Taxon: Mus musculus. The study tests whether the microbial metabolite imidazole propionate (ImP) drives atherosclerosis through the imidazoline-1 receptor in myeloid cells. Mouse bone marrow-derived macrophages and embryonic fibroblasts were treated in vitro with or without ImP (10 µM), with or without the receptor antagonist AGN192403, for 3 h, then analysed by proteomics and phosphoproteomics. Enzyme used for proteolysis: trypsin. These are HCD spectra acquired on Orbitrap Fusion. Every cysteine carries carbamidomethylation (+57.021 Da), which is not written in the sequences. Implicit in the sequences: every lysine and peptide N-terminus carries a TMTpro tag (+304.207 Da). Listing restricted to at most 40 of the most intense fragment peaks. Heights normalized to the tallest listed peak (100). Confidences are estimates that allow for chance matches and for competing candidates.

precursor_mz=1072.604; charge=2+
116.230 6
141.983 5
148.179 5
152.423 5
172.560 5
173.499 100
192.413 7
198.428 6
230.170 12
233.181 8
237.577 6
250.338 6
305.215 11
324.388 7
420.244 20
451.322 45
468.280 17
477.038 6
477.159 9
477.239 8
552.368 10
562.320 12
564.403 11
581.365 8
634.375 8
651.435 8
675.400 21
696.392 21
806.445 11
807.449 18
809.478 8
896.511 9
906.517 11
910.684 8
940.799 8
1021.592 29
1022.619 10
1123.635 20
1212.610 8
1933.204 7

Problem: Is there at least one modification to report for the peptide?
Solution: Modifications to report: none.

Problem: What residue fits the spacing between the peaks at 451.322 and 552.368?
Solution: Between the peaks lies a gap of 101.046, matching threonine (T), for which the residue mass is 101.048.

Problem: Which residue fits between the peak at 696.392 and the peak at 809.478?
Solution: With a residue mass of 113.084, leucine or isoleucine (L/I) matches the gap of 113.086.

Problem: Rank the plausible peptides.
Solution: YLDLSLNPSGEVTK (0.99)

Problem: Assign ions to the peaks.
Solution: {"y1": 451.322, "y2": 552.368, "y3": 651.435, "y7": 1021.592, "b1": 468.280, "b2": 581.365, "b3": 696.392, "b4": 809.478, "b5": 896.511, "b7": 1123.635, "y6-H2O": 906.517, "cleaved tag": 305.215}